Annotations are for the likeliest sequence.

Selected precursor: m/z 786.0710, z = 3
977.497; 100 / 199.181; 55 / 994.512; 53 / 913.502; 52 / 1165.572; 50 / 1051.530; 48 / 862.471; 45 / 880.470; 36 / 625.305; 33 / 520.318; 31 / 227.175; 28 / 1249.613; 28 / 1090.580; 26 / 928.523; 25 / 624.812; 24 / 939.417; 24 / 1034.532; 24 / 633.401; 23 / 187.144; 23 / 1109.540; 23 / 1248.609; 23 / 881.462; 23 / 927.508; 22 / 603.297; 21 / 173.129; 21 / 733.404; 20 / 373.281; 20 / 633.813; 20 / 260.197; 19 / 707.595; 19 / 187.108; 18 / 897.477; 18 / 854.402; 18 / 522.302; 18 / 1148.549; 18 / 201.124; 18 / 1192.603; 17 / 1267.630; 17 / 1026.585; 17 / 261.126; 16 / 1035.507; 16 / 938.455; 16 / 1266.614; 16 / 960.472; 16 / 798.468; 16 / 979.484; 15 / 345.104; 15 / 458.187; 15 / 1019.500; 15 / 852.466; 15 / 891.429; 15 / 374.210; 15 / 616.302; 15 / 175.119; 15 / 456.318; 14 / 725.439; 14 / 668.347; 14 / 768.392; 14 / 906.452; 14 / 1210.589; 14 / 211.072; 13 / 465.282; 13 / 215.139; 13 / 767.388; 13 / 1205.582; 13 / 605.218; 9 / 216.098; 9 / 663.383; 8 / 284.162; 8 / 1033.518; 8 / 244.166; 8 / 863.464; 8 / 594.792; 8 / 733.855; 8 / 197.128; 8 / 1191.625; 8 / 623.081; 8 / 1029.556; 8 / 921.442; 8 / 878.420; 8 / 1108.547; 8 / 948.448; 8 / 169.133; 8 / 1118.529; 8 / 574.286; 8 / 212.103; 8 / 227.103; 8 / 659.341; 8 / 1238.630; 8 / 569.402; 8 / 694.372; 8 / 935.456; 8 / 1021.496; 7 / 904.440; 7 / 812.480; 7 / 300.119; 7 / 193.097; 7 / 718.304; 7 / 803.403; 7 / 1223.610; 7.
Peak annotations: 187.14 = y3++, 197.13 = internal-IT-H2O, 199.18 = a2, 212.10 = internal-PN, 215.14 = internal-IT, 216.10 = internal-NT, 227.18 = b2, 260.20 = y2, 261.13 = internal-IM[Oxidation], 345.10 = internal-DND, 373.28 = y3, 374.21 = internal-IM[Oxidation]L, 456.32 = y4-CH4SO, 458.19 = internal-LDND, 520.32 = y4, 522.30 = b4, 569.40 = y5-CH4SO, 574.29 = b10-H2O++, 624.81 = b11-H2O++, 625.31 = b11-NH3++, 633.40 = y5, 633.81 = b11++, 733.40 = b6, 798.47 = y7-CH4SO, 803.40 = y14-H2O++, 862.47 = y7, 880.47 = b7, 913.50 = y8-CH4SO, 960.47 = y8-NH3, 977.50 = y8, 994.51 = b8, 1026.59 = y9-CH4SO, 1033.52 = b9-H2O, 1051.53 = b9, 1090.58 = y9, 1148.55 = b10-NH3, 1165.57 = b10, 1191.63 = y10, 1238.63 = a11, 1248.61 = b11-H2O, 1249.61 = b11-H2O M+1, 1266.61 = b11
Matches:
#1 IITH[Carbamidomethyl]PNFNGNTLDNDIM[Oxidation]LIK, medium
Measured neutral mass: 2355.191 Da

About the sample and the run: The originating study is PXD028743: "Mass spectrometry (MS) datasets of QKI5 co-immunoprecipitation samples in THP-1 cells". Source organism: Homo sapiens. Recorded for this sample: strain: THP-1; material: nuclear lysate; treatment: anti-QKI5 immunoprecipitation. For digestion, trypsin was used. Data were collected with HCD fragmentation on Q Exactive.